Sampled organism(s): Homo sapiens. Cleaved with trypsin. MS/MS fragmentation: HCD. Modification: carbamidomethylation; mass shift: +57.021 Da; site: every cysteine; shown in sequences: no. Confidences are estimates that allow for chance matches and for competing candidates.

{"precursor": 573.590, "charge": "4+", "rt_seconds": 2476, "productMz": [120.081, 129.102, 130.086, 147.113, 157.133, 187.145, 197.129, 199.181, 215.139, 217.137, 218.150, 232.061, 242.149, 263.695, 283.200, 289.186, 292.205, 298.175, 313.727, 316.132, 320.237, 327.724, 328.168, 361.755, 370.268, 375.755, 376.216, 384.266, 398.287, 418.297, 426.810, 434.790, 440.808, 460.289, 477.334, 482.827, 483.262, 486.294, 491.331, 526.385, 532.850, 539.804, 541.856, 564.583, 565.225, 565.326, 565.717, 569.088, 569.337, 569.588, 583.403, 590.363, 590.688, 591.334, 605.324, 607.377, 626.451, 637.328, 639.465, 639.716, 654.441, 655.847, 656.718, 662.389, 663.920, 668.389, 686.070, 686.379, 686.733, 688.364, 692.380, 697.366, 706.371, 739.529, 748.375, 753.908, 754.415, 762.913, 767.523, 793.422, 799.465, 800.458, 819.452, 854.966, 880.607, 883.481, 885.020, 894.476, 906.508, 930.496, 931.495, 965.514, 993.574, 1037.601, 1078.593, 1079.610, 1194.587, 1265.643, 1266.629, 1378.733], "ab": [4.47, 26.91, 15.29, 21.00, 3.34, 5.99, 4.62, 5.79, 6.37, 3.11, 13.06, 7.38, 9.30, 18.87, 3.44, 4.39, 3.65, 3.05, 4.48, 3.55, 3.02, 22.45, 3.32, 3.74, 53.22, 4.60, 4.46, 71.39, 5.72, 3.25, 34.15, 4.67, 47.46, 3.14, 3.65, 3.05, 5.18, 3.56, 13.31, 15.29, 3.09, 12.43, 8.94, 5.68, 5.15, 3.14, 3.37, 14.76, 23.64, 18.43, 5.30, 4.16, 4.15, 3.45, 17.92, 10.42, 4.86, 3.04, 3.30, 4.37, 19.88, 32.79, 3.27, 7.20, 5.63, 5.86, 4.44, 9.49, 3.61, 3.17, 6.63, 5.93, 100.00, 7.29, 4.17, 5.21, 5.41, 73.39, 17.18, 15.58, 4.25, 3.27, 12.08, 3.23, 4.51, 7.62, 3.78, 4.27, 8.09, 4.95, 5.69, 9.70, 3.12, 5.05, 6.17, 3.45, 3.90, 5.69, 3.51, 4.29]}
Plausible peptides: {"RKLKGAILTTMLATRNFSAAK": "secure, 99%"}
Modified residues: none
Elemental formula: C101H179N31O27S
Protein match: Calcium/calmodulin-dependent protein kinase type II subunit delta (CAMK2D, Q13557)
Position in protein: 298-318
Precursor neutral mass: 2290.331 Da
Residues the ladder does not order: R1-L3, T14-R15
Explained peaks: [(706.371, "y13++"), (762.913, "y14++"), (384.266, "b7++"), (440.808, "b8++"), (655.847, "y12++"), (129.102, "y1-H2O"), (569.337, "prec-NH3++++"), (327.724, "b6++"), (147.113, "y1"), (654.441, "b6"), (263.695, "b4++"), (569.588, "prec-NH3++++ M+1"), (605.324, "y11++"), (767.523, "b7"), (130.086, "y1-NH3"), (526.385, "b4"), (569.088, "prec-H2O++++"), (491.331, "b9++"), (218.150, "y2"), (539.804, "y10++"), (819.452, "y15++"), (607.377, "b11++"), (965.514, "y9"), (242.149, "internal GAI"), (541.856, "b10++"), (883.481, "y17++"), (739.529, "a7"), (215.139, "internal LT"), (1078.593, "y10"), (187.145, "internal LT-CO"), (697.366, "y13-H2O++"), (668.389, "b18+++"), (398.287, "b3"), (663.920, "b12++"), (754.415, "y14-H2O++ M+1"), (583.403, "b5"), (753.908, "y14-H2O++"), (483.262, "y9++"), (1037.601, "b19++"), (197.129, "internal LT-H2O"), (375.755, "b7-NH3++"), (880.607, "b8"), (120.081, "imm(F)"), (376.216, "y4"), (289.186, "y3"), (894.476, "y8"), (590.363, "b16+++"), (292.205, "b5++"), (283.200, "b5-H2O++"), (854.966, "y16++"), (993.574, "b18-NH3++"), (532.850, "b10-H2O++"), (637.328, "y6")]